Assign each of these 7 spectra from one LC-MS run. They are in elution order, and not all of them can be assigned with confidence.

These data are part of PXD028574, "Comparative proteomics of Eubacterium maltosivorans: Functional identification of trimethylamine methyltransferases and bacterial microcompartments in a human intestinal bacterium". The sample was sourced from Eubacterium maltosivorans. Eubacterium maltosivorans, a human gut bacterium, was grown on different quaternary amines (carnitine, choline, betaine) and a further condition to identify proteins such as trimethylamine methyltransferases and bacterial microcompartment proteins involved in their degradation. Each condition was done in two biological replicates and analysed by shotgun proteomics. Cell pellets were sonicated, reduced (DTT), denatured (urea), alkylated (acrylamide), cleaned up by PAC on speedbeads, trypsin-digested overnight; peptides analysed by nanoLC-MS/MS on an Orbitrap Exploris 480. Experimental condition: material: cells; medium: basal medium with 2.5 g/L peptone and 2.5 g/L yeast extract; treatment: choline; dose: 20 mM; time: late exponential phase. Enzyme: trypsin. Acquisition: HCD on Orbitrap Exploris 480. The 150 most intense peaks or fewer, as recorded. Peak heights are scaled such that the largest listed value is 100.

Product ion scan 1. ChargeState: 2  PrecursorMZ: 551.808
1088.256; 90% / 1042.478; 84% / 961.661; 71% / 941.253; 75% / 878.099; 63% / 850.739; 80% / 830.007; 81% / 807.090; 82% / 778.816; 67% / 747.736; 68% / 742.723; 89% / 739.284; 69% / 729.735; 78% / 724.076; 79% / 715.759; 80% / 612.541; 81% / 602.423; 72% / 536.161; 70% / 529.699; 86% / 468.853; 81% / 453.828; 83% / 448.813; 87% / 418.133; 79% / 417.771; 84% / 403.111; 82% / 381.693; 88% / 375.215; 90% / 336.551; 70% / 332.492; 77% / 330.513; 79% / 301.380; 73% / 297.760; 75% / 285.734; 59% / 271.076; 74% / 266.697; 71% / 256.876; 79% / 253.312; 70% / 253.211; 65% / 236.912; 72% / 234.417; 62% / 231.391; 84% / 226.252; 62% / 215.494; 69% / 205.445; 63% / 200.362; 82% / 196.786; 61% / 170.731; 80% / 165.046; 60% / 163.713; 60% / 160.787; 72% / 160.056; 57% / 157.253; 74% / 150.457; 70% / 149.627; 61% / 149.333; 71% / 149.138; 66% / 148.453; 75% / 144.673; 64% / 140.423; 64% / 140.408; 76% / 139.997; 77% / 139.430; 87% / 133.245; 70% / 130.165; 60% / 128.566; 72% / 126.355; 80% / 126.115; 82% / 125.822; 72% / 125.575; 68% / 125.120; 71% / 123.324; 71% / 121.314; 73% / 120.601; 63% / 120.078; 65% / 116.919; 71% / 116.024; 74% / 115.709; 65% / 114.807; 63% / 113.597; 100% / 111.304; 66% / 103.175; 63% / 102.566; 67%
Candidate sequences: unidentified

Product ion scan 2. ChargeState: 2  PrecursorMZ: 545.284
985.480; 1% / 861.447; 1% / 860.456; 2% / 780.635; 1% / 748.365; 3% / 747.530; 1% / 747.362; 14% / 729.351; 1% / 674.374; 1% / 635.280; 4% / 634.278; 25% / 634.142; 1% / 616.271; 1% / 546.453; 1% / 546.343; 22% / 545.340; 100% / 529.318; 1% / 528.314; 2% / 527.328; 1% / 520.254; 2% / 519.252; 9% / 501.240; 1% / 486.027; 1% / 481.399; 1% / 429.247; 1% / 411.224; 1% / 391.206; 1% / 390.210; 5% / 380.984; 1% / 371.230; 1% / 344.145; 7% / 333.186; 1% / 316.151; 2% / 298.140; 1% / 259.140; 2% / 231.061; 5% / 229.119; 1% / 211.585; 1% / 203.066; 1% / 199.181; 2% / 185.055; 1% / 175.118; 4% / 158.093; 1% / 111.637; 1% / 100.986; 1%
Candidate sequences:
  TAQKAAENTR (confidence 55%)
Ions assigned: 158.093 is y(1)-NH3, 175.118 is y(1), 259.140 is y(2)-NH3, 390.210 is y(3), 429.247 is b(4), 501.240 is y(4)-H2O, 519.252 is y(4), 520.254 is y(4) iso1
Probable co-eluting peptide: DDLLDEGSAR (2+, m/z 545.75): 231.061 is b(2), 333.186 is y(3), 344.145 is b(3), 634.278 is y(6), 747.362 is y(7)

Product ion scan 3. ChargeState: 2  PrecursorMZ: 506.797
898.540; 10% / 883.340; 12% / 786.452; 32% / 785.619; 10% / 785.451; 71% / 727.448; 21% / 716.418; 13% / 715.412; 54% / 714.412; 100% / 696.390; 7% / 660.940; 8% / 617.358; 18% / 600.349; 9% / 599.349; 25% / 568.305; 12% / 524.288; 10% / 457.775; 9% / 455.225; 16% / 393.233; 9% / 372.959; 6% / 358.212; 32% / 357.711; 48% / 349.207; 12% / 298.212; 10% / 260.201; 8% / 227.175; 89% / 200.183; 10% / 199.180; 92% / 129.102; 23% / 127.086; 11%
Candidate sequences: no reliable match
Several fragments fit a peptide of similar m/z: LLAPGTQAIK (2+, m/z 506.31): 227.175 is b(2), 298.212 is b(3), 617.358 is y(6), 714.412 is y(7), 785.451 is y(8), 898.540 is y(9)

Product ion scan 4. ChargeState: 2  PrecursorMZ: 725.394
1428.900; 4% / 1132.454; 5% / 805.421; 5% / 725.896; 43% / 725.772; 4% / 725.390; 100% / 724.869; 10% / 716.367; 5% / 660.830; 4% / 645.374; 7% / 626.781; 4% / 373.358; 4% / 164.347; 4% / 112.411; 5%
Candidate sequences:
  KYRIEDALNATR (confidence 60%)
Ions assigned: 645.374 is y(6), 725.390 is p++, 725.896 is p++ iso1, 805.421 is b(6)

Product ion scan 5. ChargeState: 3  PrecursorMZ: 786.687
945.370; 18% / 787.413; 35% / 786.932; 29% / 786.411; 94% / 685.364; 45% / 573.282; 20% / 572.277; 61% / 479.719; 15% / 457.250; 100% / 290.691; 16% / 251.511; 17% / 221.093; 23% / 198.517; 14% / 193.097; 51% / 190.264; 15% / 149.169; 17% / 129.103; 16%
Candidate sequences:
  GYMTTVHAYTGDQM(+15.99)TLDGPQR (confidence 35%)
  GYM(+15.99)TTVHAYTGDQMTLDGPQR (confidence 25%)
Ions assigned under the best match: 193.097 is a(2), 221.093 is b(2), 457.250 is y(4), 572.277 is y(5), 573.282 is y(5) iso1, 685.364 is y(6)

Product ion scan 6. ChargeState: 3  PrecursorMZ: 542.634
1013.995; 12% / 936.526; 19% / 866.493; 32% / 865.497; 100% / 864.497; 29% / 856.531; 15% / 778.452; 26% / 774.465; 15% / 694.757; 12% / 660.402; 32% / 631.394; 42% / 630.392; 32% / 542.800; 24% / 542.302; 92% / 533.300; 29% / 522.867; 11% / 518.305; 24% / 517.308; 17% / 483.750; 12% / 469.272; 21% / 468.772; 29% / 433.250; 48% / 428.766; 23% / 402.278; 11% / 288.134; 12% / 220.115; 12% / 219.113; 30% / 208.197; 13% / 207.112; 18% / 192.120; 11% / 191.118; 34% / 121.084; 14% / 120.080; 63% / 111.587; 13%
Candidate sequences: not identified

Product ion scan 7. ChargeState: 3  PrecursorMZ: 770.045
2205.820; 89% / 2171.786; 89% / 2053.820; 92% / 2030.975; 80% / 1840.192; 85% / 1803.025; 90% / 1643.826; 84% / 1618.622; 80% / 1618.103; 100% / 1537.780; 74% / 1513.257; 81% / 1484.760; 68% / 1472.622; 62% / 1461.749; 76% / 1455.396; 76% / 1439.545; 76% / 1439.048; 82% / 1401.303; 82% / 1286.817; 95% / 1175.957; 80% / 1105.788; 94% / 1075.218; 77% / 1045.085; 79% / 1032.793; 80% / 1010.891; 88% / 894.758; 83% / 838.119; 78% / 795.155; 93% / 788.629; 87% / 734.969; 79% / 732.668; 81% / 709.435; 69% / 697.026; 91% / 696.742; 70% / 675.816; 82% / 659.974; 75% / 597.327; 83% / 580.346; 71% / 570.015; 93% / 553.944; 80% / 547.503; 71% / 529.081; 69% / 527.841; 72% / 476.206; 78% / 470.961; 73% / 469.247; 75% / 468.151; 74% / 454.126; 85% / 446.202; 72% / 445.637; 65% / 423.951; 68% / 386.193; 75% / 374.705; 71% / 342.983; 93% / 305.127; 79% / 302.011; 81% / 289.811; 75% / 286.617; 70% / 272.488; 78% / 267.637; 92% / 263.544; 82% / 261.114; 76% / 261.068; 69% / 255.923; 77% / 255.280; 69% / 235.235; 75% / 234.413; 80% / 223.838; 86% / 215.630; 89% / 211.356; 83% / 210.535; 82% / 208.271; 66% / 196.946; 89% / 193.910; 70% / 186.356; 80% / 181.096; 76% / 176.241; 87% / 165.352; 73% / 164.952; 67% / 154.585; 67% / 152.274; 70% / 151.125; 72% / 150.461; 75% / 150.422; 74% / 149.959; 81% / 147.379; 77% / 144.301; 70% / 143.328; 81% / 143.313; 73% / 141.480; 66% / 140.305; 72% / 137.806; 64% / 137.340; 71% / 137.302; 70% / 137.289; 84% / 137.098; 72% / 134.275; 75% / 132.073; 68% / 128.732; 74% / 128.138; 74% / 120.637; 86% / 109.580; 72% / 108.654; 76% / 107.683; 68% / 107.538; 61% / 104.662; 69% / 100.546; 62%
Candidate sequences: no reliable match